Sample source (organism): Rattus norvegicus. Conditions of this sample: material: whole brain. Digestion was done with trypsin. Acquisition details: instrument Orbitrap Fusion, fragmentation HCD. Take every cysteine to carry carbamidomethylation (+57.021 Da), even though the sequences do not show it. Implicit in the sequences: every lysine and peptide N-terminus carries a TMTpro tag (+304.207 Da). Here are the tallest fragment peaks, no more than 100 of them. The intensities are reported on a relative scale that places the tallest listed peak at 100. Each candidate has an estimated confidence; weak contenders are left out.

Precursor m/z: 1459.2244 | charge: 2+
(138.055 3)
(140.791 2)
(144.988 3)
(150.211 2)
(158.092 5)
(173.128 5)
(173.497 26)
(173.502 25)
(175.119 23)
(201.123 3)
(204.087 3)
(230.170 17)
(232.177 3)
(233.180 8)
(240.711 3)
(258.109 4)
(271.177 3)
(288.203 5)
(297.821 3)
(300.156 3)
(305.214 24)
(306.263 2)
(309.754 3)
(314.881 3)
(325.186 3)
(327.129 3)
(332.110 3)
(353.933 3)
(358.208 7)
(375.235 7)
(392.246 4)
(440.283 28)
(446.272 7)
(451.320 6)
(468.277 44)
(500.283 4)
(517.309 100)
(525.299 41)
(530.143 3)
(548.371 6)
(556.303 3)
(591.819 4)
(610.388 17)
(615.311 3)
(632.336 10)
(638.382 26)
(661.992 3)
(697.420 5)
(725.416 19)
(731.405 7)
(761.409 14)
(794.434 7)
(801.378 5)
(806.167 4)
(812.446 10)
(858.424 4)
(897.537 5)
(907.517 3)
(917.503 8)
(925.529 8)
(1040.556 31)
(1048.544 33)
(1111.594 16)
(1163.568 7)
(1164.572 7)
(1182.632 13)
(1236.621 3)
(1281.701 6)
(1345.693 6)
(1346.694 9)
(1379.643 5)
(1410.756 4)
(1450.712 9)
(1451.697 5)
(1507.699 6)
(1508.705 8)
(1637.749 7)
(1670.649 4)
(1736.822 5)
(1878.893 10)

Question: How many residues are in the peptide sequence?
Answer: It has 26 residues.

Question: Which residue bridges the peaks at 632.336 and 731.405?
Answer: The separation is 99.069, consistent with valine (V) at residue mass 99.068.

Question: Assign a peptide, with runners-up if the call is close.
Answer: YGISSLDAAVEGASEDMSVVDAASLR - 99%

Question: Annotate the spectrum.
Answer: 158.092 y1-NH3, 173.128 internal-IS-CO, 175.119 y1, 201.123 internal-IS, 258.109 internal-DAA, 271.177 y2-NH3, 288.203 y2, 300.156 internal-LDA, 305.214 whole tag, 332.110 internal-SED, 358.208 y3-NH3, 375.235 y3, 440.283 a1, 446.272 y4, 468.277 b1, 500.283 y5-NH3, 517.309 y5, 525.299 b2, 610.388 a3, 615.311 y6-NH3, 632.336 y6, 638.382 b3, 697.420 a4, 725.416 b4, 731.405 y7, 794.434 b5-H2O, 812.446 b5, 897.537 a6, 907.517 b6-H2O, 917.503 y9, 925.529 b6, 1040.556 b7, 1048.544 y10, 1111.594 b8, 1163.568 y11, 1164.572 y11 13C, 1182.632 b9, 1281.701 b10, 1379.643 y13, 1507.699 y15, 1508.705 y15 13C

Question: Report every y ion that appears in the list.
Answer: y1, y2, y3, y4, y5, y6, y7, y9, y10, y11, y13 and y15.

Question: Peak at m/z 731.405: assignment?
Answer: The annotation at m/z 731.405 is y7, which stands for the last 7 residues (VDAASLR), charge 1+.

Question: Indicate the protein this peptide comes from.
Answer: Mitochondrial fission factor (Mff, Q4KM98), residues 148 to 173 (not unique: other genes encoding it, 1).

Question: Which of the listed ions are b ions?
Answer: b1, b2, b3, b4, b5, b6, b7, b8, b9 and b10.